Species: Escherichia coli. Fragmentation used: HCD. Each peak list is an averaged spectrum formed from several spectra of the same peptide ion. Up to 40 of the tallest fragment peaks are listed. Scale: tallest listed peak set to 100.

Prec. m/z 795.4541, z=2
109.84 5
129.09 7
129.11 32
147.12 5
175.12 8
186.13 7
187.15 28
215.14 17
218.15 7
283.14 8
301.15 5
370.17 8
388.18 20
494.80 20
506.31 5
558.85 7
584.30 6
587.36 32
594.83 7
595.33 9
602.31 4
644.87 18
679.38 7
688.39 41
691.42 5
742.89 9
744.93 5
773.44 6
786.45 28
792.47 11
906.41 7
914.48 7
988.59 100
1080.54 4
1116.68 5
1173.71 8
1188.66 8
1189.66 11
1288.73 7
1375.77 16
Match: TLSNGKPVTK[Carboxymethyl]ALFR
Certainty: 0.90
Also possible: none found
Mods: carboxymethylation on K10 | Chemical formula: C71H120N20O21 | Theoretical neutral mass: 1588.8937 Da | Protein: Malate synthase A (aceB, P08997) | Species: Escherichia coli
Peak labels: {"688.39": "y12++", "786.45": "p-H2O++", "644.87": "y11++", "1375.77": "y12", "1288.73": "y11", "679.38": "y12-H2O++", "584.30": "b6-NH3", "744.93": "y13++", "506.31": "y4"}